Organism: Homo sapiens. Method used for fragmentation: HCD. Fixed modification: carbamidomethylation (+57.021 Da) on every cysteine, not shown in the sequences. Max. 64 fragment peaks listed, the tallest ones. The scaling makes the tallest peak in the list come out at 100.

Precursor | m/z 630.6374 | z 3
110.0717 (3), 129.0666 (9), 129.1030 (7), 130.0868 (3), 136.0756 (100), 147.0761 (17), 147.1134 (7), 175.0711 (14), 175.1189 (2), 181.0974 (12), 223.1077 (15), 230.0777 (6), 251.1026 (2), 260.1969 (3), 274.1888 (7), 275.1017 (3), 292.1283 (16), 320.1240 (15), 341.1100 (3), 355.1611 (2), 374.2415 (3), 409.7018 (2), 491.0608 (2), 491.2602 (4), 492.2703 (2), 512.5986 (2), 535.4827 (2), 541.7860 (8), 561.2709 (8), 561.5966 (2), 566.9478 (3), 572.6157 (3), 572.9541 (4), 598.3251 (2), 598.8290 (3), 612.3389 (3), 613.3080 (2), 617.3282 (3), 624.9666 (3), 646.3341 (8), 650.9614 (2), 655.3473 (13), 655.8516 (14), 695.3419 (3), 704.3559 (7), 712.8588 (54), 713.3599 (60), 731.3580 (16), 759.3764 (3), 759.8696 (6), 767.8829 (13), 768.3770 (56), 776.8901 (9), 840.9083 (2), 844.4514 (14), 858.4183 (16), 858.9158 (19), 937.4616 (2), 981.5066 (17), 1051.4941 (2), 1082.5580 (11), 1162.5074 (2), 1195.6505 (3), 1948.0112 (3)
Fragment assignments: 147.1134 -> y(1) +K, 260.1969 -> y(2) +L, 374.2415 -> y(3) +N, 617.3282 -> y(5) +NE, 844.4514 -> y(7) +LN, 981.5066 -> y(8) +H, 491.2602 -> y(8)^2, 1082.5580 -> y(9) +T, 541.7860 -> y(9)^2, 1195.6505 -> y(10) +I, 598.3251 -> y(10)^2, 655.3473 -> y(11)^2 +N, 712.8588 -> y(12)^2 +N[+0.9840], 776.8901 -> y(13)^2 +Q, 858.4183 -> y(14)^2 +Y, 572.6157 -> y(14)^3, 175.0711 -> b(2) +SS, 129.1030 -> y(1)-H2O, 130.0868 -> y(1)-NH3, 713.3599 -> y(6)-H2O, 646.3341 -> y(11)-H2O^2, 704.3559 -> y(12)-NH3^2, 767.8829 -> y(13)-H2O^2, 768.3770 -> y(13)-NH3^2, 320.1240 -> b(3)-H2O, 147.0761 -> a(2), 624.9666 -> precursor-NH3^3, 223.1077 -> int(SY-CO), 230.0777 -> int(N[+0.9840]N), 251.1026 -> int(SY), 292.1283 -> int(YQ), 110.0717 -> immonium H, 136.0756 -> immonium Y, 572.9541 -> y(14)^3 iso1, 598.8290 -> y(10)^2 iso1, 655.8516 -> y(11)^2 iso1, 858.9158 -> y(14)^2 iso1
Match: SSYQN[+0.9840]NITHLNNENLK
Probability correct: 90%
Alternatives: SSYQNN[+0.9840]ITHLNNENLK, 5%
The fragments leave the site open.
Mods: deamidation on N5 | Formula: C79H124N24O30 | Theoretical neutral mass: 1888.8915 Da | Share of listed intensity explained: 84% | Cleavages seen: 12 of 15 | Source protein: Cyclin-dependent kinase 5 activator 1 (CDK5R1, Q15078) | Taxon: Homo sapiens | Neutral mass: 1888.890 Da | Order not fixed by the main ion series: L10-N11, N12-E13